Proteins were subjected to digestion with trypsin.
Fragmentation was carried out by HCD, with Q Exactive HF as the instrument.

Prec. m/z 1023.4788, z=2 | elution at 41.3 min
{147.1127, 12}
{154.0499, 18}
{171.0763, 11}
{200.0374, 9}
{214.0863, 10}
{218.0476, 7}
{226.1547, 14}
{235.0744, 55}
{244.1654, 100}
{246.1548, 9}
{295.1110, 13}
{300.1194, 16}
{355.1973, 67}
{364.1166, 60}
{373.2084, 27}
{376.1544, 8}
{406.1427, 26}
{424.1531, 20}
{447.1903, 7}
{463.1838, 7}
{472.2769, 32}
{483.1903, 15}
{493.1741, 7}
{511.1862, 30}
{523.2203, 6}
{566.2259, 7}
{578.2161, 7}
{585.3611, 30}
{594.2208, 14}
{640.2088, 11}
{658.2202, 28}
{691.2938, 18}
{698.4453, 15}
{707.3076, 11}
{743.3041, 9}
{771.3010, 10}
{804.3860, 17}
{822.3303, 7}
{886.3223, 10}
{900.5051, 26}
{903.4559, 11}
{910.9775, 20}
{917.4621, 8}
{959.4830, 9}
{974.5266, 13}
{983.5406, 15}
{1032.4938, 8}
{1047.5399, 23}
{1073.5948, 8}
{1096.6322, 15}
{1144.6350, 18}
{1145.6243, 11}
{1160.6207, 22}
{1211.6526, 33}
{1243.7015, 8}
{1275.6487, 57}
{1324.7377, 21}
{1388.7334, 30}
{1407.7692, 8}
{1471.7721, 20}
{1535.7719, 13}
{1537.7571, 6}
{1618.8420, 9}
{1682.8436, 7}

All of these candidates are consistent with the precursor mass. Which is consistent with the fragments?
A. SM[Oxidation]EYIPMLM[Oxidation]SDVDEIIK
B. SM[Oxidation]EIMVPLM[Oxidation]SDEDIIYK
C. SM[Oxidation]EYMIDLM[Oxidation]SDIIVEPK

Option C. Matched fragment ions of the b and y series: 4 for A, 6 for B and 16 for C.

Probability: 95%
Identified fragments:
147.1127	y1
171.0763	b2-CH4SO
226.1547	y2-H2O
235.0744	b2
244.1654	y2
295.1110	int(YM)
300.1194	b3-CH4SO
355.1973	y3-H2O
364.1166	b3
373.2084	y3
376.1544	int(DLM[Oxidation])
406.1427	int(EYM-H2O)
424.1531	int(EYM)
463.1838	b4-CH4SO
472.2769	y4
523.2203	int(YMID)
585.3611	y5
594.2208	b5-CH4SO
640.2088	b5-H2O
658.2202	b5
698.4453	y6
707.3076	b6-CH4SO
771.3010	b6
822.3303	b7-CH4SO
900.5051	y8
983.5406	y9-CH4SO
1047.5399	y9
1160.6207	y10
1211.6526	y11-CH4SO
1275.6487	y11
1324.7377	y12-CH4SO
1388.7334	y12
1618.8420	y14-CH4SO
1682.8436	y14